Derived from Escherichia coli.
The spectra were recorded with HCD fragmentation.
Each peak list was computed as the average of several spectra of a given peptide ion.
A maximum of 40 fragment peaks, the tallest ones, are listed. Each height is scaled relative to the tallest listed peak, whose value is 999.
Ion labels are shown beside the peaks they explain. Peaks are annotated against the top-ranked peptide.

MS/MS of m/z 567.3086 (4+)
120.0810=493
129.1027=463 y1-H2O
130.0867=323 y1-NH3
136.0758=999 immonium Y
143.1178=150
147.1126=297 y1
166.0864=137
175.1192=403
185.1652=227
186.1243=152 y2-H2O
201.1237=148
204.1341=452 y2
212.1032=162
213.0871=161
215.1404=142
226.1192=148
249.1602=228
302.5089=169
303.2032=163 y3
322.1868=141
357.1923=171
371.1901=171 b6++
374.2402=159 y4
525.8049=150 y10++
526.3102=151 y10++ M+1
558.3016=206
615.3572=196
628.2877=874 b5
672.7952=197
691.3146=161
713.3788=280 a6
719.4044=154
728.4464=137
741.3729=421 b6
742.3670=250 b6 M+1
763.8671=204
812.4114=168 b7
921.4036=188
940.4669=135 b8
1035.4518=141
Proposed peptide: MRPENLAQYIGQQHLLAVGK, probable
Modifications: none
Chemical formula: C100H164N30O28S
Monoisotopic mass: 2265.2052 Da
Backbone bonds with an ion: 9 of 19
Order not fixed by the main ion series: M1-N5, Y9-I10, G11-L16